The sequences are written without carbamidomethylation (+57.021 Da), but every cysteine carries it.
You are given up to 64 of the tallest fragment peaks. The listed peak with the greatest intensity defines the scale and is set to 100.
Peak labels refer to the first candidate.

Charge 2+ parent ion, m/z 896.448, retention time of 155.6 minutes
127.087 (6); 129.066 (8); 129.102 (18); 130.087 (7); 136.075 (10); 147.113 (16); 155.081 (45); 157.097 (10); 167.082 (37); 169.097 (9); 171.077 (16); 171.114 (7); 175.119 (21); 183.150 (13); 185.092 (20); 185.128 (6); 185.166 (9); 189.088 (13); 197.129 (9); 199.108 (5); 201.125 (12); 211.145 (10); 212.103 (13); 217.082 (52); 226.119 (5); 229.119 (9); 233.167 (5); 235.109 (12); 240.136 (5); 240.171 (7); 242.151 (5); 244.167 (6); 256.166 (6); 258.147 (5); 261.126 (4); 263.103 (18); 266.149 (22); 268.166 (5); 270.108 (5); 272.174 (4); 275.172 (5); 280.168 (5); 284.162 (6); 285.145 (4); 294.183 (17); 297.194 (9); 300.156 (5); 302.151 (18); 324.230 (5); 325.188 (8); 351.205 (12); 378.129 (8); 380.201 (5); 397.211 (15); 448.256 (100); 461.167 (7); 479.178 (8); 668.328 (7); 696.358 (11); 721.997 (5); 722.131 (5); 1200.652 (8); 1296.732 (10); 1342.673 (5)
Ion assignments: 448.256 y4, 217.082 b2, 302.151 internal-PGF, 129.102 y1-H2O, 294.183 y2, 147.113 y1, 397.211 internal-PGLE, 212.103 internal-GPG, 189.088 a2, 351.205 y3, 325.188 internal-LGPG, 479.178 b4, 378.129 internal-DFD, 130.087 y1-NH3, 461.167 b4-H2O, 300.156 internal-GLE, 268.166 internal-LGP, 270.108 internal-DPG
First choice: TDFDLGPGLEIADPGFK
Certainty: fairly high, 90%
Lower-ranked matches: n/a
Explained intensity: 42%
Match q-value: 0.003
From protein: Dynein axonemal heavy chain 7 (CHLRE_05g244250v5, A0A2K3DSC5)
Protein positions: 2168-2184
Species: Chlamydomonas reinhardtii
Measured neutral mass: 1790.881 Da
Residues the ladder does not order: T1-D2, F3-D4, L5-D13

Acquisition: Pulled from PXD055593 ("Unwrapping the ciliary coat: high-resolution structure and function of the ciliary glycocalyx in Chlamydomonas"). Sample from Chlamydomonas reinhardtii. The peptides come from proteins digested with trypsin. Measured on Q Exactive HF (HCD).